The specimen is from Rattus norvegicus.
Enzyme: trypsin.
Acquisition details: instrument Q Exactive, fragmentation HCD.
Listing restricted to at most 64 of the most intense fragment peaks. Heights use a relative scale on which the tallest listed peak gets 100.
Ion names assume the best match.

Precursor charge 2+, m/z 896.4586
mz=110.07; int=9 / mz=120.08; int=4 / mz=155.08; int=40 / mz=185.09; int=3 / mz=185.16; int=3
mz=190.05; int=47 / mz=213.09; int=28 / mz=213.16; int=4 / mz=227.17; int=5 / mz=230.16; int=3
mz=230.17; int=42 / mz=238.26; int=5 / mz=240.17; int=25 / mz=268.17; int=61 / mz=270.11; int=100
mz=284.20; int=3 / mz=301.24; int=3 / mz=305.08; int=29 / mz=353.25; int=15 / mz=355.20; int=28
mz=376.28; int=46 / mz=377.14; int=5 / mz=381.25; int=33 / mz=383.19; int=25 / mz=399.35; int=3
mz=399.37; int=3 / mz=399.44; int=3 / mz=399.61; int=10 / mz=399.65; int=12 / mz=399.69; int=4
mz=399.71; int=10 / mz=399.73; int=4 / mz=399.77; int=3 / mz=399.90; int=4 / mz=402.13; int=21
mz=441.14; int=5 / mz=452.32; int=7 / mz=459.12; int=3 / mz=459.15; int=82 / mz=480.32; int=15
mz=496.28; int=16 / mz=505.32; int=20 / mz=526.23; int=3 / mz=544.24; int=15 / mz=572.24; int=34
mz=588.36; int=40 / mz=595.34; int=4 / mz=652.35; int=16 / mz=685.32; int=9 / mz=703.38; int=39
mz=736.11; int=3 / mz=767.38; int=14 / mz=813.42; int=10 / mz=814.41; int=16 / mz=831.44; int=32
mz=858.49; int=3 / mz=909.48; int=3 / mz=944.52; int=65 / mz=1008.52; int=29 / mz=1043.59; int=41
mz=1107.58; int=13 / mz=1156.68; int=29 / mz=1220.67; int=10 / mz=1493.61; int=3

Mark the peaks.
376.28 y1
505.32 y2
652.35 y3
767.38 y4
1008.52 y6
1107.58 y7
1220.67 y8
190.05 b1
305.08 b2
402.13 b3
459.15 b4
572.24 b5
685.32 b6
588.36 y3-CH4SO
703.38 y4-CH4SO
831.44 y5-CH4SO
944.52 y6-CH4SO
1043.59 y7-CH4SO
1156.68 y8-CH4SO
441.14 b4-H2O
544.24 a5
268.17 int PGL
270.11 int DPG
284.20 int GLL
381.25 int PGLL
383.19 int DPGL
480.32 int PGLLV
230.17 tag ion

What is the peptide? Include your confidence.
(ac)-M(ox)DPGLLVLQDM(ox)EK(tmt)
Confidence in the match: 0.99

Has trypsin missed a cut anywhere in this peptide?
Zero.

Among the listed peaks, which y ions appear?
y1, y2, y3, y4, y6, y7 and y8.

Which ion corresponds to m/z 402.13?
The annotation at m/z 402.13 is b3, which stands for the first 3 residues (MDP), charge 1+.